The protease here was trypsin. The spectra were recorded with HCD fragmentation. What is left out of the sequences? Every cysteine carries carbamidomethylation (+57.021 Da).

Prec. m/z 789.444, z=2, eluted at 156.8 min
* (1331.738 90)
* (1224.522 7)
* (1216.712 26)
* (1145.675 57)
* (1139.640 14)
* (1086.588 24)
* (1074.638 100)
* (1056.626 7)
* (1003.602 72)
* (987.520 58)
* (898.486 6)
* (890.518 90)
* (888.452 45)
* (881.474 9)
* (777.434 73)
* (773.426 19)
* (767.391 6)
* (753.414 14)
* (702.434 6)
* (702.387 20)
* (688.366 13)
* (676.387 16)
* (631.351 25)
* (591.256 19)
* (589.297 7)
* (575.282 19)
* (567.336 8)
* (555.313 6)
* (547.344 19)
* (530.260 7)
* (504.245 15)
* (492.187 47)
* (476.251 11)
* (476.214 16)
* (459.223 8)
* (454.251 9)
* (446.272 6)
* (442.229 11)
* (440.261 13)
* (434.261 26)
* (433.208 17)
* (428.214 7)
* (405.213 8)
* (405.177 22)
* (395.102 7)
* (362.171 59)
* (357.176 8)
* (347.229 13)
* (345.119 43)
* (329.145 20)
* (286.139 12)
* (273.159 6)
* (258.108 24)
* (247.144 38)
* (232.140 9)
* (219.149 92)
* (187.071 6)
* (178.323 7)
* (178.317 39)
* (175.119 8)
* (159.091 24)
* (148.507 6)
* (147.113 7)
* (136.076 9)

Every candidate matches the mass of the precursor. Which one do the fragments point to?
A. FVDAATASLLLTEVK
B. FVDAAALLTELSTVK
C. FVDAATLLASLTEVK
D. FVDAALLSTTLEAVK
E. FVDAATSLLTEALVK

B, that is, FVDAAALLTELSTVK.

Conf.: 99%
Ion assignments: 147.113 y1, 347.229 y3, 434.261 y4, 547.344 y5, 676.387 y6, 777.434 y7, 890.518 y8, 1003.602 y9, 1074.638 y10, 1145.675 y11, 1216.712 y12, 1331.738 y13, 247.144 b2, 362.171 b3, 433.208 b4, 504.245 b5, 575.282 b6, 688.366 b7, 1056.626 y10-H2O, 219.149 a2, 405.213 a4, 476.251 a5, 187.071 internal DA, 258.108 internal DAA, 286.139 internal VDA, 329.145 internal DAAA, 357.176 internal VDAA